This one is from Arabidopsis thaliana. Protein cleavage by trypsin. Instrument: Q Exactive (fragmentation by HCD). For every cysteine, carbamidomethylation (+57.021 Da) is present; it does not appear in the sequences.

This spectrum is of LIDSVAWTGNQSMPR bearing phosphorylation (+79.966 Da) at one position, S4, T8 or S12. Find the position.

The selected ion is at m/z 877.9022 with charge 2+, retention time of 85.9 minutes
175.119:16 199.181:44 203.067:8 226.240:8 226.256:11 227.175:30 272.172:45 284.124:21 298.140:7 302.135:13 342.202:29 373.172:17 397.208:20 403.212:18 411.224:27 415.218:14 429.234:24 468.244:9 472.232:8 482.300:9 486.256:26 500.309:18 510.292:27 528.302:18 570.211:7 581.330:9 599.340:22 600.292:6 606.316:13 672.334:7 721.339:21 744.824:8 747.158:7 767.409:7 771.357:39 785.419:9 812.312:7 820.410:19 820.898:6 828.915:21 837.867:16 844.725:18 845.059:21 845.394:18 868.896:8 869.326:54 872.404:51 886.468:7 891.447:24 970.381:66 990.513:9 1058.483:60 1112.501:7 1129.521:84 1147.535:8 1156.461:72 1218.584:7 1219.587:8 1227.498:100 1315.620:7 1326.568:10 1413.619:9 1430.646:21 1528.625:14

The assignment to S12 agrees with y6 at 812.312, y7 at 869.326 and b8 at 886.468, while the assignment to T8 does not. y8 at 970.381, y9 at 1156.461 and y10 at 1227.498 will fit S12 but will not fit S4. The residue carrying it is S12: LIDSVAWTGNQS[Phospho]MPR.

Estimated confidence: firm, 99%
Annotation:
mz,ion
175.119,y1 +R
272.172,y2 +P
403.212,y3 +M
570.211,y4 +S[Phospho]
812.312,y6 +NQ
869.326,y7 +G
970.381,y8 +T
1156.461,y9 +W
1227.498,y10 +A
1326.568,y11 +V
1528.625,y13 +DS
227.175,b2 +LI
342.202,b3 +D
429.234,b4 +S
528.302,b5 +V
599.340,b6 +A
785.419,b7 +W
886.468,b8 +T
472.232,y4-H3PO4
600.292,y5-H3PO4
771.357,y7-H3PO4
872.404,y8-H3PO4
1058.483,y9-H3PO4
1129.521,y10-H3PO4
1315.620,y12-H3PO4
1430.646,y13-H3PO4
411.224,b4-H2O
510.292,b5-H2O
581.330,b6-H2O
767.409,b7-H2O
199.181,a2
500.309,a5
828.915,parent-H3PO4^2
868.896,parent-H2O^2
203.067,int. DS
284.124,int. DSV-H2O
302.135,int. DSV
373.172,int. DSVA
415.218,int. IDSV